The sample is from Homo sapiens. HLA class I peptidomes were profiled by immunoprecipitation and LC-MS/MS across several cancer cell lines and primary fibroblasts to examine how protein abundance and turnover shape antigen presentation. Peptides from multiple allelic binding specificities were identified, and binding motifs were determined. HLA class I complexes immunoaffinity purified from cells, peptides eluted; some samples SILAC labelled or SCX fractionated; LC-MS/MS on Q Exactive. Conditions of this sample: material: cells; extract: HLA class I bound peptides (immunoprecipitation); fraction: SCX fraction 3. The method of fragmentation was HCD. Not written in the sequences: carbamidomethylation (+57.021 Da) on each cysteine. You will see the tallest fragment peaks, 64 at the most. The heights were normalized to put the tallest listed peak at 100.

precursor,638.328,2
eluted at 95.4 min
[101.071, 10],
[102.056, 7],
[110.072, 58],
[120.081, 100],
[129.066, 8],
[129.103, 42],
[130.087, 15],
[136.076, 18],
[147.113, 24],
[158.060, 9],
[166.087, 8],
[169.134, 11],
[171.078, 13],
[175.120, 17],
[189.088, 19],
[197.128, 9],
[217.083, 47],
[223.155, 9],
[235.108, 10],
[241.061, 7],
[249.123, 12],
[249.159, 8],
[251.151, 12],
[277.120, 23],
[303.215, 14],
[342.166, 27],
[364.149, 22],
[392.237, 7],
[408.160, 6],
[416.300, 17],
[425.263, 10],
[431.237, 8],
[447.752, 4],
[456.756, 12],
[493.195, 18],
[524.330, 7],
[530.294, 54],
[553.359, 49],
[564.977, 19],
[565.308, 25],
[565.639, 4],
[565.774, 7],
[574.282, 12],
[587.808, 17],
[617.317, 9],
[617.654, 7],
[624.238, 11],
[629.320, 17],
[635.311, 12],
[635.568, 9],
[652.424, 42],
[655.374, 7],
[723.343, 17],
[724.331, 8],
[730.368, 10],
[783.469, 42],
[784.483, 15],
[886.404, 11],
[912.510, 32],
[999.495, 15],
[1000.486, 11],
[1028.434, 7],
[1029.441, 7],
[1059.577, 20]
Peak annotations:
147.11: y1 +K
303.22: y2 +R
416.30: y3 +L
553.36: y4 +H
652.42: y5 +V
783.47: y6 +M
392.24: y6^2+
912.51: y7 +E
456.76: y7^2+
1059.58: y8 +F
530.29: y8^2+
587.81: y9^2+ +D
217.08: b2 +TD
364.15: b3 +F
493.20: b4 +E
624.24: b5 +M
129.10: y1-H2O
130.09: y1-NH3
447.75: y7-H2O^2+
189.09: a2
629.32: precursor-H2O^2+
223.16: internal-HL-CO
249.12: internal-FE-CO
251.15: internal-HL
277.12: internal-FE
408.16: internal-FEM
102.06: immonium E
110.07: immonium H
120.08: immonium F
Best candidate: TDFEMVHLRK, firm, 99%
Mods: none; Formula: C56H90N16O16S; Intensity explained: 66%; From protein: Rab3 GTPase-activating protein catalytic subunit (RAB3GAP1, Q15042); Position in protein: 188-197; Organism: Homo sapiens; Residues whose order the peaks leave open: none